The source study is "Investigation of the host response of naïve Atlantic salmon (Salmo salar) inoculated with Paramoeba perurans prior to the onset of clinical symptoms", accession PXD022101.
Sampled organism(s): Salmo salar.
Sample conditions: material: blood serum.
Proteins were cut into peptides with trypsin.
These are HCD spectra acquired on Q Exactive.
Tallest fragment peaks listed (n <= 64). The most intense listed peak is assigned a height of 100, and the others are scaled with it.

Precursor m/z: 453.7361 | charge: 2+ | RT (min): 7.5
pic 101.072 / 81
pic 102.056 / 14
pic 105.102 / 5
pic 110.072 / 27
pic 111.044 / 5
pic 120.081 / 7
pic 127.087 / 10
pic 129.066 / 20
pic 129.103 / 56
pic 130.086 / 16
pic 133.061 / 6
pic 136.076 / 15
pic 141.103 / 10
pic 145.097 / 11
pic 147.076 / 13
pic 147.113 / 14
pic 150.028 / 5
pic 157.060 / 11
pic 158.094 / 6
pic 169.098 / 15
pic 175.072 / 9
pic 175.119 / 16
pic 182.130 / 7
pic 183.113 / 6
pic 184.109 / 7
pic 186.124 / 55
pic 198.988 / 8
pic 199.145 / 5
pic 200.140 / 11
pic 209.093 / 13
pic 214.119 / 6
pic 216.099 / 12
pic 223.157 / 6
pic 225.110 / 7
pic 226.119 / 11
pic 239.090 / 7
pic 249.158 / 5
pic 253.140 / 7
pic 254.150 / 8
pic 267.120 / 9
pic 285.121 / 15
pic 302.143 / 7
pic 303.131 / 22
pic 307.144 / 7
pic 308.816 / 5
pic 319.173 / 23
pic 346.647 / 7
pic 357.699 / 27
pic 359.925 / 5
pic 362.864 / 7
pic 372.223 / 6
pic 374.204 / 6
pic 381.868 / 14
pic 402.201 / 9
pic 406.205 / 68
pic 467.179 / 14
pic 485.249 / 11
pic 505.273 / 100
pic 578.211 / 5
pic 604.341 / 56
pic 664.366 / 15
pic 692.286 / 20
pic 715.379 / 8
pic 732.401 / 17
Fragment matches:
175.12	y1+
319.17	y3+
406.21	y4+
505.27	y5+
253.14	y5++
604.34	y6+
732.40	y7+
175.07	b2+
303.13	b3+
402.20	b4+
158.09	y1-NH3+
302.14	y3-NH3+
715.38	y7-NH3+
357.70	y7-H2O++
157.06	b2-H2O+
285.12	b3-H2O+
147.08	a2+
374.20	a4+
101.07	imm Q
Peptide: SSQVVSGSR
Posterior probability: 99%
Calculated monoisotopic mass: 905.4567 Da; Mass error: +1.1 ppm; Intensity explained: 48%; Cleavages seen: 6 of 8; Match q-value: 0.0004; Measured neutral mass: 905.458 Da